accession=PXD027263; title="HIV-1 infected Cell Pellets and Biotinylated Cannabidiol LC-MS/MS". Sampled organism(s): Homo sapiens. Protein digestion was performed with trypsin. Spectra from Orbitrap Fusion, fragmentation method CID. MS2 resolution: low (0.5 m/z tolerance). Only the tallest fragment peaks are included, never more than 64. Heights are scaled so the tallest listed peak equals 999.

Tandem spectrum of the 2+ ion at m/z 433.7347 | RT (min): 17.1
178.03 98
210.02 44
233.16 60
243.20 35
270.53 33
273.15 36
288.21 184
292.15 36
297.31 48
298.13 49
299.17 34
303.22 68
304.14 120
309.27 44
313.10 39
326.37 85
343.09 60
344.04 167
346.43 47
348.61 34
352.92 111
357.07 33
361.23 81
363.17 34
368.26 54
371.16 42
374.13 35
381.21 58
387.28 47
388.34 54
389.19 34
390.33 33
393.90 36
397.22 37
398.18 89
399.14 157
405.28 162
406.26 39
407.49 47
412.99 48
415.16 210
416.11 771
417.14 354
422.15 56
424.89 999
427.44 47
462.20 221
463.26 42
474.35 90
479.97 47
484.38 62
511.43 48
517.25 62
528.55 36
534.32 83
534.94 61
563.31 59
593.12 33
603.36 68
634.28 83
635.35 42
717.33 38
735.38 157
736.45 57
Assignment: YQAVTATL
Confidence: 99%
Runners-up: none found
Modified residues: none
Chemical formula: C39H63N9O13
Matched intensity: 35%
Cleavage: one end was not made by the enzyme
Residues whose order the peaks leave open: Y1-Q2
Interpreted peaks: 424.89 [precursor-H2O++], 462.20 [b4], 405.28 [y4], 735.38 [b7], 304.14 [y3], 634.28 [b6], 233.16 [y2], 563.31 [b5], 736.45 [b7 iso1], 387.28 [y4-H2O], 463.26 [b4 iso1], 635.35 [b6 iso1], 406.26 [y4 iso1], 717.33 [b7-H2O], 292.15 [b2], 363.17 [b3]